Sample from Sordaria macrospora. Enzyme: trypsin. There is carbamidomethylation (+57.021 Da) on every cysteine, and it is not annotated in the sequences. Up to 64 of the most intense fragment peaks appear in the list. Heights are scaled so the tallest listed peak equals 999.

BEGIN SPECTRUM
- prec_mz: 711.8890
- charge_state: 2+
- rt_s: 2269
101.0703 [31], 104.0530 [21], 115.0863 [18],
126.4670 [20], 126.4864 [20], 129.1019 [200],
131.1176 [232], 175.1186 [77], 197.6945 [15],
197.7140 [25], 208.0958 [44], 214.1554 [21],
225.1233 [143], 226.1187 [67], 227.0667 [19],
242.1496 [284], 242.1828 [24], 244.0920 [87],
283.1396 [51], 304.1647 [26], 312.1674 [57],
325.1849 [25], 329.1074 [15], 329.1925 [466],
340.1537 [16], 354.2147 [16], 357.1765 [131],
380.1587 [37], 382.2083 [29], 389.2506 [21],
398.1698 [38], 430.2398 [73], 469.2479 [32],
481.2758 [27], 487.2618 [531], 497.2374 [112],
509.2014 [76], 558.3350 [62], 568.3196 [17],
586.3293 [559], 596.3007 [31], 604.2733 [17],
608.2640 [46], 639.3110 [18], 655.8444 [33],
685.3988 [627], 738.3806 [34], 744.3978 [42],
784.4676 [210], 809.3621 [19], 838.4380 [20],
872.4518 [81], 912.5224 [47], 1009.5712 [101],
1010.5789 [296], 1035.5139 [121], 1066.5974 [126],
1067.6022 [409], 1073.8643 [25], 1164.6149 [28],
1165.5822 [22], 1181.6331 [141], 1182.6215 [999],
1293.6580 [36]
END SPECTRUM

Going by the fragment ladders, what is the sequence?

The precursor m/z of 711.8890 at charge 2+ translates to a neutral mass of 1421.763 Da.

Series: y; read from: C-terminus; start: water plus a proton (19.018):
y1 175.1186: +156.1008 = R
y3 329.1925: +154.0739 = perhaps G + P (order unknown)
y4 430.2398: +101.0473 = T
y5 487.2618: +57.0220 = G
y6 586.3293: +99.0675 = V
y7 685.3988: +99.0695 = V
y8 784.4676: +99.0688 = V
y9 912.5224: +128.0548 = Q
y10 1009.5712: +97.0488 = P
y11 1066.5974: +57.0262 = G
y12 1181.6331: +115.0357 = D
MH+ minus the last y ion: 241.14 = perhaps L/I + Q (order unknown)

b ladder from the N-terminus, baseline proton = 1.007:
b2 242.1496: +241.1423 = perhaps L/I + Q (order unknown)
b3 357.1765: +115.0269 = D
b 639.3110: +282.1345 = a gap of unknown composition
b 738.3806: +99.0696 = V

Reading, N- to C-terminus: {241.1423}DGPQVVVGT{154.0739}R (unresolved stretches are given as masses).

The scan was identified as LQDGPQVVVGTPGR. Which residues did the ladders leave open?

241.1423 = LQ (calculated 241.143)
154.0739 = PG (calculated 154.074)
Its calculated mass is 1421.763 Da, and the precursor gives 1421.763.

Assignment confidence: firm
Assignments: 175.1186 is y1, 329.1925 is y3, 430.2398 is y4, 487.2618 is y5, 586.3293 is y6, 685.3988 is y7, 784.4676 is y8, 912.5224 is y9, 1009.5712 is y10, 1066.5974 is y11, 1181.6331 is y12, 242.1496 is b2, 357.1765 is b3, 639.3110 is b6, 738.3806 is b7, 312.1674 is y3-17, 469.2479 is y5-18, 568.3196 is y6-18, 225.1233 is b2-17, 340.1537 is b3-17, 214.1554 is a2, 226.1187 is internal PQ, 244.0920 is internal QD, 283.1396 is internal GPQ, 325.1849 is internal PQV, 382.2083 is internal GPQV, 398.1698 is internal QDGP, 101.0703 is imm. Q